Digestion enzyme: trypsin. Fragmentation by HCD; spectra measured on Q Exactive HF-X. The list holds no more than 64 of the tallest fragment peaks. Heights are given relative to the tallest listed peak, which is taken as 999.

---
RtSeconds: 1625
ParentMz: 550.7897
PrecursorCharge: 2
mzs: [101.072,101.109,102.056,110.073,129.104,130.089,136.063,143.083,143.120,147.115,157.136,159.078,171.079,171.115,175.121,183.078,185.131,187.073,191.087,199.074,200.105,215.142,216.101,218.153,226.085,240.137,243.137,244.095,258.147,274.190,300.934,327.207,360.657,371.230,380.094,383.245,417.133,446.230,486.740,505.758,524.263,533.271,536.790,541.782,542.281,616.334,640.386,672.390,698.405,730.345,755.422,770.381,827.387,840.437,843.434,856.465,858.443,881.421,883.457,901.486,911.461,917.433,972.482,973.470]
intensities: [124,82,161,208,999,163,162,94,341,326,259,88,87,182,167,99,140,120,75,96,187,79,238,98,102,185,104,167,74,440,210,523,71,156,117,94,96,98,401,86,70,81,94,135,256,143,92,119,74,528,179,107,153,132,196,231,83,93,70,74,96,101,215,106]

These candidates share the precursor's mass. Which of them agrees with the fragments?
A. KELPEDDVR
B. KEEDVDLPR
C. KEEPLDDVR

A (KELPEDDVR).

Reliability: 0.98
Assignments: y6 = 730.345; y2 = 274.190; y8 2+ = 486.740; y8 = 972.482; y7 = 843.434; b2-H2O = 240.137; y1 = 175.121; imm(E) = 102.056; b3 = 371.230; b7 = 827.387; p-H2O 2+ = 541.782; a1 = 101.109; b2 = 258.147